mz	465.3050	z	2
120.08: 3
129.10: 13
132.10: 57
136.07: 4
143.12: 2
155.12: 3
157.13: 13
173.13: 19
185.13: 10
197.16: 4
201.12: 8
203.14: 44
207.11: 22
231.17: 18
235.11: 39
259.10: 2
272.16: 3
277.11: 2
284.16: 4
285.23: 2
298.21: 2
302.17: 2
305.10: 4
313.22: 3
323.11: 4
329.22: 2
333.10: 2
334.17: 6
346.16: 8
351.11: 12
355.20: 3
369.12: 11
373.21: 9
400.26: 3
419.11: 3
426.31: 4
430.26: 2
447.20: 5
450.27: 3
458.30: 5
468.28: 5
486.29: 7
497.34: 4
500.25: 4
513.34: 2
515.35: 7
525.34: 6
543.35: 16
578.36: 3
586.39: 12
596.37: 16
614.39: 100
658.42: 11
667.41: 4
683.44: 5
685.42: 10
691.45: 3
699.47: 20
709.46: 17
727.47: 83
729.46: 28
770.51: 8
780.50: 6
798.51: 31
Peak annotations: b6 at 614.39; b7 at 727.47; y1 at 132.10; y2 at 203.14; b8 at 798.51; a7 at 699.47; int(LS-CO) at 173.13; b7-H2O at 709.46; b5 at 543.35; b6-H2O at 596.37; a6 at 586.39; y2-H2O at 185.13; int(STIA) at 373.21; int(LS) at 201.12; a8 at 770.51; a5 at 515.35; b8-H2O at 780.50; b5-H2O at 525.34; int(LST-H2O) at 284.16; int(LST) at 302.17; b3 at 329.22; b4 at 430.26; y3-H2O at 298.21
Plausible peptides:
1. KLSTIALAL - 0.99
Chemical formula: C43H80N10O12 | Calculated mass: 928.5957 Da | Error: -0.3 ppm | Matched intensity: 62% | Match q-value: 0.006 | Neutral mass: 928.595 Da | Residues the ladder does not order: K1-S3

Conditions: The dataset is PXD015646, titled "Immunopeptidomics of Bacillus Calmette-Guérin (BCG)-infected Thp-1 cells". Recorded for this sample: organism: Homo sapiens infected with Mycobacterium bovis BCG; strain: THP-1; material: macrophage-like cells (PMA-differentiated); treatment: infection with BCG-GFP; extract: HLA class I-bound peptides (W6/32 immunoprecipitation); fraction: pooled odd HPLC fractions. Protease: none. The measurements were made on Orbitrap Fusion Lumos.